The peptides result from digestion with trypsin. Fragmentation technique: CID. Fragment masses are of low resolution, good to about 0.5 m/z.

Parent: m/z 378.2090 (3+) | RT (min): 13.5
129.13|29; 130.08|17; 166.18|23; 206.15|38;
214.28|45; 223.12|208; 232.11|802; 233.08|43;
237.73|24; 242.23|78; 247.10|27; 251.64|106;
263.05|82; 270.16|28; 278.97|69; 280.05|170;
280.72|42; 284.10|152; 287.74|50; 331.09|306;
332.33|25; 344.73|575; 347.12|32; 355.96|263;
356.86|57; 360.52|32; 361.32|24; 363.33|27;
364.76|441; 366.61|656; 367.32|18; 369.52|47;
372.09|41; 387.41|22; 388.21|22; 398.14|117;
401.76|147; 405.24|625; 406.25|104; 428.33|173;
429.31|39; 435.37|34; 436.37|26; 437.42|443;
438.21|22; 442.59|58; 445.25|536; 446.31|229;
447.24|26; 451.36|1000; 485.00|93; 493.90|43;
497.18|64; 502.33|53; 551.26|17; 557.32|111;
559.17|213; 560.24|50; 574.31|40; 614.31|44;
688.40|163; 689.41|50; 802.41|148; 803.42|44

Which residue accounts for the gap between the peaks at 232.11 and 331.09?
That is a gap of 98.98, so it matches valine (V) (residue mass 99.07).

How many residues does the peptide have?
Number of residues: 10.

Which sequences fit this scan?
KIYPGENVGR
Match confidence: firm, 99%

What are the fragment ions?
232.11 -> y_2 +GR, 331.09 -> y_3 +V, 445.25 -> y_4 +N, 223.12 -> y_4++, 574.31 -> y_5 +E, 287.74 -> y_5++, 364.76 -> y_7++ +PG, 242.23 -> b_2 +KI, 405.24 -> b_3 +Y, 502.33 -> b_4 +P, 251.64 -> b_4++, 559.17 -> b_5 +G, 280.05 -> b_5++, 688.40 -> b_6 +E, 344.73 -> b_6++, 802.41 -> b_7 +N, 401.76 -> b_7++, 451.36 -> b_8++ +V, 614.31 -> y_6-NH3, 406.25 -> b_3 isotope, 560.24 -> b_5 isotope, 689.41 -> b_6 isotope, 803.42 -> b_7 isotope

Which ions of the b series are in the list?
b2, b3, b4, b5, b6, b7 and b8.

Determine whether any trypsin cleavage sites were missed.
The number of missed sites is 1: after K1.